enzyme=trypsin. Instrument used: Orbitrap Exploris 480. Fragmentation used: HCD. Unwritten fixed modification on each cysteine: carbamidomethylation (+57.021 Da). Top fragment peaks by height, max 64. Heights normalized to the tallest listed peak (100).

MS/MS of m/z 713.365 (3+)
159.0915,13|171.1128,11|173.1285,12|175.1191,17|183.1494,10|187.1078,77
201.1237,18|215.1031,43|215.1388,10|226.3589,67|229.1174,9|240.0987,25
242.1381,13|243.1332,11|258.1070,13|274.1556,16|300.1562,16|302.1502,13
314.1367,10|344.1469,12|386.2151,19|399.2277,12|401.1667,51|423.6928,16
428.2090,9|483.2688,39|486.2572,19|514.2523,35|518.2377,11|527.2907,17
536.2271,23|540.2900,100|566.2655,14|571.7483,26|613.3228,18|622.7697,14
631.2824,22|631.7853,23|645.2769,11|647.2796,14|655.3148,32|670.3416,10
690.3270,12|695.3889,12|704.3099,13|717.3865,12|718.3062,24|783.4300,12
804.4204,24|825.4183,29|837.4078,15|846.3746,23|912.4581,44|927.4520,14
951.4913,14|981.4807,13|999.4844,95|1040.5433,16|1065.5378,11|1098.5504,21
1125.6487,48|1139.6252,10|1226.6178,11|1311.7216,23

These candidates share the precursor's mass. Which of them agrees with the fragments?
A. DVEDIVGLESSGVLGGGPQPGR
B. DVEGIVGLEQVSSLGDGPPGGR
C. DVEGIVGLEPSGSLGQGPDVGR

The peptide is DVEGIVGLEQVSSLGDGPPGGR (B).

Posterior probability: 0.99
Marked peaks: y1+ (175.1191) | y4+ (386.2151) | y5+ (483.2688) | y5++ (242.1381) | y6+ (540.2900) | y7+ (655.3148) | y9+ (825.4183) | y11+ (999.4844) | y12+ (1098.5504) | b2+ (215.1031) | b3+ (344.1469) | b4+ (401.1667) | b5+ (514.2523) | b6+ (613.3228) | b7+ (670.3416) | b8+ (783.4300) | b9+ (912.4581) | b10+ (1040.5433) | b12+ (1226.6178) | y11-H2O+ (981.4807) | a2+ (187.1078) | a5+ (486.2572) | int GI (171.1128) | int SL-CO (173.1285) | int SL (201.1237) | int LE-CO (215.1388) | int VE (229.1174) | int EQ-H2O (240.0987) | int LE (243.1332) | int EQ (258.1070) | int EGI (300.1562) | int VEGI (399.2277)